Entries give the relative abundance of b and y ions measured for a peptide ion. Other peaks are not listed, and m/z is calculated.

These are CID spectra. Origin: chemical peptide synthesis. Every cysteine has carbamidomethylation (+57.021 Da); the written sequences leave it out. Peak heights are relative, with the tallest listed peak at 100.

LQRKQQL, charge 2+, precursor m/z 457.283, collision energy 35
• 400.74 — 100 y6++
• 391.74 — 39 b6++
• 654.40 — 25 b5
• 526.35 — 23 b4
• 242.15 — 20 b2
• 327.71 — 14 b5++
• 672.42 — 11 y5
• 336.71 — 8 y5++
• 398.25 — 8 b3
• 260.16 — 4 y2
• 516.31 — 4 y4
• 388.22 — 2 y3
• 800.47 — 2 y6

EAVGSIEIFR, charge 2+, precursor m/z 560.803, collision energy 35
• 460.76 — 100 y8++
• 821.45 — 87 y7
• 322.19 — 76 y2
• 677.40 — 53 y5
• 435.27 — 47 y3
• 764.43 — 33 y6
• 920.52 — 26 y8
• 339.20 — 19 y5++
• 564.31 — 19 y4
• 201.09 — 15 b2
• 175.12 — 11 y1
• 300.16 — 9 b3
• 411.23 — 9 y7++
• 444.21 — 8 b5
• 799.42 — 8 b8
• 357.18 — 6 b4
• 496.28 — 6 y9++
• 686.34 — 6 b7
• 946.49 — 4 b9
• 382.72 — 2 y6++
• 991.56 — 2 y9

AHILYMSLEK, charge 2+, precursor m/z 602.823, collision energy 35
• 996.54 — 100 y8
• 883.46 — 88 y7
• 322.19 — 52 b3
• 209.10 — 40 b2
• 770.38 — 39 y6
• 567.30 — 21 y9++
• 435.27 — 13 b4
• 476.27 — 9 y4
• 1058.53 — 8 b9
• 729.38 — 7 b6
• 304.16 — 5 y5++
• 276.16 — 3 y2
• 816.41 — 3 b7
• 929.49 — 3 b8
• 389.24 — 2 y3
• 598.33 — 1 b5
• 607.31 — 1 y5

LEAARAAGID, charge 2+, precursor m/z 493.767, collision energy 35
• 427.25 — 100 b9++
• 744.40 — 73 y8
• 683.38 — 32 b7
• 243.13 — 27 b2
• 740.40 — 23 b8
• 673.36 — 15 y7
• 853.49 — 14 b9
• 370.71 — 10 b8++
• 541.31 — 8 b5
• 602.33 — 8 y6
• 304.15 — 7 y3
• 612.35 — 7 b6
• 314.17 — 5 b3
• 446.22 — 5 y5
• 372.70 — 4 y8++
• 375.19 — 4 y4
• 873.44 — 4 y9
• 247.13 — 3 y2
• 385.21 — 3 b4
• 437.22 — 3 y9++

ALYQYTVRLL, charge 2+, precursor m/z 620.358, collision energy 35
• 498.27 — 100 b8++
• 554.81 — 95 b9++
• 995.53 — 51 b8
• 764.47 — 45 y6
• 528.30 — 42 y8++
• 401.29 — 40 y3
• 601.40 — 36 y5
• 892.53 — 23 y7
• 500.36 — 20 y4
• 245.19 — 16 y2
• 639.31 — 13 b5
• 839.43 — 12 b7
• 1055.59 — 12 y8
• 476.25 — 10 b4
• 740.36 — 10 b6
• 1108.61 — 10 b9
• 348.19 — 7 b3
• 584.84 — 5 y9++
• 446.77 — 2 y7++
• 185.13 — 1 b2

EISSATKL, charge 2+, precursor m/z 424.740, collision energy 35
• 606.35 — 100 y6
• 260.20 — 94 y2
• 361.24 — 76 y3
• 432.28 — 59 y4
• 303.68 — 45 y6++
• 519.31 — 43 y5
• 132.10 — 37 y1
• 243.13 — 22 b2
• 717.38 — 16 b7
• 359.19 — 8 b7++
• 330.17 — 5 b3
• 417.20 — 5 b4
• 589.28 — 4 b6
• 488.24 — 3 b5
• 216.64 — 2 y4++
• 360.22 — 2 y7++

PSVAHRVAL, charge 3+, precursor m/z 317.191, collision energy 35
• 426.76 — 100 y8++
• 409.74 — 48 b8++
• 302.21 — 21 y3
• 383.24 — 16 y7++
• 374.22 — 14 b7++
• 458.31 — 14 y4
• 132.10 — 12 y1
• 246.63 — 12 b5++
• 333.71 — 11 y6++
• 324.68 — 9 b6++
• 298.19 — 8 y5++
• 185.09 — 5 b2
• 203.14 — 5 y2
• 355.20 — 5 b4
• 284.16 — 4 b3
• 595.37 — 3 y5
• 666.40 — 2 y6